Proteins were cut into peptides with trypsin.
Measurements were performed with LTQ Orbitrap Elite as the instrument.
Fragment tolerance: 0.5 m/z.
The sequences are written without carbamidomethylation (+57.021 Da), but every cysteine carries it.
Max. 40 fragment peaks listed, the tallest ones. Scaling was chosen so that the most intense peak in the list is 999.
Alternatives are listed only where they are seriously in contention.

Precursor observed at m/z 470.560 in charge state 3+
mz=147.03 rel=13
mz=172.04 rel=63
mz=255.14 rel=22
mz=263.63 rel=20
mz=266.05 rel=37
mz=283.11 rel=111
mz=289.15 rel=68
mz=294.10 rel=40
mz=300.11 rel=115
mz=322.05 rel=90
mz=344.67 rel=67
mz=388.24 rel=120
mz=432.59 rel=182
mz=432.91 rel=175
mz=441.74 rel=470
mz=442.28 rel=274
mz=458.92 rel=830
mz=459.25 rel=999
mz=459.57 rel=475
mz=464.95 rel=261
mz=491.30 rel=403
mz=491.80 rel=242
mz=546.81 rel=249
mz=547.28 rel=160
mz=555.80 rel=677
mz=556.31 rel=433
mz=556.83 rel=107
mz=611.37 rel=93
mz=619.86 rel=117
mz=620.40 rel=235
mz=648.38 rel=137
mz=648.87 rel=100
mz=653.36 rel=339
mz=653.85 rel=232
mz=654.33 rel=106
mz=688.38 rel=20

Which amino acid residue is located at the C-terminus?
Arginine, symbol R.

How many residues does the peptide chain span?
The peptide has 13 residues.

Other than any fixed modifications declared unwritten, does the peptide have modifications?
Nope.

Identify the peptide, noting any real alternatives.
1. NGQEVGHYHVGGR	confident

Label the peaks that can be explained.
m/z 172.04: b2
m/z 283.11: b3-NH3
m/z 289.15: y3
m/z 300.11: b3
m/z 344.67: y6++
m/z 388.24: y4
m/z 441.74: y8++
m/z 464.95: precursor-H2O+++
m/z 491.30: y9++
m/z 546.81: y10-H2O++
m/z 555.80: y10++
m/z 619.86: y11++
m/z 648.38: y12++
m/z 688.38: y6